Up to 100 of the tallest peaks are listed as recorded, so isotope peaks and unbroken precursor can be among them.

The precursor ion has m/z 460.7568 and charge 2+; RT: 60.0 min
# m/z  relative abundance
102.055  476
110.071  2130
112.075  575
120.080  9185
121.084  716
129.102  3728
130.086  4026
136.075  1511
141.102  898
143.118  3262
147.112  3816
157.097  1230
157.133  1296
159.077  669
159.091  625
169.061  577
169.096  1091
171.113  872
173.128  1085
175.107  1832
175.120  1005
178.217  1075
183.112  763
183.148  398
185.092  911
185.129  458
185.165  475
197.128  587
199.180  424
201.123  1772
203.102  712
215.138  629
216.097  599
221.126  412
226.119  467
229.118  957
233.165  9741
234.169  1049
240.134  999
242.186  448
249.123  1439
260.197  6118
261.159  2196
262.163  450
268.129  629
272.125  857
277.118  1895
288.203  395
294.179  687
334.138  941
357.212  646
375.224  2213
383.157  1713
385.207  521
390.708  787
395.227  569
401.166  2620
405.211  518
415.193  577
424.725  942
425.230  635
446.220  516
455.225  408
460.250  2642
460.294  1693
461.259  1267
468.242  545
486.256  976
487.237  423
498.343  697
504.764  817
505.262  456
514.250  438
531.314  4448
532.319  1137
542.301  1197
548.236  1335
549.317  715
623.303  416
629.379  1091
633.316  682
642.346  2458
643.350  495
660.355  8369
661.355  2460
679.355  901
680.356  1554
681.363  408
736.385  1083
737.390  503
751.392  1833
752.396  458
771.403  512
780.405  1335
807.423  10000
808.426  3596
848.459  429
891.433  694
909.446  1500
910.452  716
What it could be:
1. IFEGVDIK | near certain, 99%
Modified residues: none | Molecular formula: C43H69N9O13 | Theoretical neutral mass: 919.5015 Da | Intensity explained: 59% | Backbone bonds with an ion: 6 of 7 | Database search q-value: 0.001 | Species: Homo sapiens | Measured neutral mass: 919.499 Da | Termini: one end was not made by the enzyme | Order not shown by the fragments: G4-V5
Annotated peaks:
102.06  imm(E)
120.08  imm(F)
121.08  imm(F) M+1
129.10  y1-H2O
130.09  y1-NH3
147.11  y1
157.10  int GV
201.12  int DI-CO
229.12  int DI
233.17  a2
234.17  a2 M+1
242.19  y2-H2O
249.12  int FE-CO
260.20  y2
261.16  b2
262.16  b2 M+1
272.13  int GVD
277.12  int FE
334.14  int FEG
357.21  y3-H2O
375.22  y3
385.21  int GVDI
401.17  int EGVD
531.31  y5
532.32  y5 M+1
642.35  y6-H2O
643.35  y6-H2O M+1
660.36  y6
661.36  y6 M+1
807.42  y7
808.43  y7 M+1

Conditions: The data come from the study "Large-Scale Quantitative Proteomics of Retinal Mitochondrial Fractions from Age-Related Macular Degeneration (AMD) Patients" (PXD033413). The sample is from Homo sapiens. Sample details: material: retinal pigment epithelium, organelle-enriched fraction; clinical group: early AMD (Minnesota Grading System stage 2). The protein sample was treated with trypsin for digestion. Note that the instrument was Orbitrap Fusion Lumos.